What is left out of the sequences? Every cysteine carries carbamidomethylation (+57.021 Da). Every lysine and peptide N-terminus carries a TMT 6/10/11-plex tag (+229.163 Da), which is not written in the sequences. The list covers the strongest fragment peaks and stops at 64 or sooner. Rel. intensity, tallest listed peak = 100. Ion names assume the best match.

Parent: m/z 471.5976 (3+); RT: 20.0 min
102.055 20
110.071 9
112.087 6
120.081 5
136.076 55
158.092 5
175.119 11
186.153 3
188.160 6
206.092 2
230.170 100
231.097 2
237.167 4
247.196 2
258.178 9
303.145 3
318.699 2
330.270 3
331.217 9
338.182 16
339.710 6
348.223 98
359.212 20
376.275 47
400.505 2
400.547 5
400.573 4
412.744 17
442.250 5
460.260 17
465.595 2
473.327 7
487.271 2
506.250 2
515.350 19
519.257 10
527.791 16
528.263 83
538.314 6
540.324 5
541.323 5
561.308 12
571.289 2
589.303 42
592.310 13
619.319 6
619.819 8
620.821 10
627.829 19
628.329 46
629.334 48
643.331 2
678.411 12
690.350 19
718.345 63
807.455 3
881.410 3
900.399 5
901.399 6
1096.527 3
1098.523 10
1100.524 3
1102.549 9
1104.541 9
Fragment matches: whole tag 230.170, y3++ 348.223, b4+ 718.345, imm Y 136.076, y1+ 376.275, b3+ 589.303, b1+ 359.212, imm E 102.055, a4+ 690.350, y2-NH3+ 515.350, b2+ 460.260, y4++ 412.744, y6++ 527.791, a3+ 561.308, y3-NH3+ 678.411, b6++ 519.257, a1+ 331.217, y2-NH3++ 258.178, y3-NH3++ 339.710, imm R-NH3 112.087, b2-H2O+ 442.250, y4-NH3+ 807.455, b5+ 881.410, b3-H2O+ 571.289, internal-TE 231.097, p-H2O+++ 465.595
ID: ETEEYRK
Certainty: 99%
Also possible: none
PTMs: only the fixed ones
Calculated mass: 1411.7713 Da
Matched intensity: 61%
Bond coverage: 6 of 6
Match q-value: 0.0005
Organism: Rattus norvegicus
Order not fixed by the main ion series: none

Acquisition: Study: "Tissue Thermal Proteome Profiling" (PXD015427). Taxon: Rattus norvegicus. enzyme=trypsin. Setup: Q Exactive, HCD.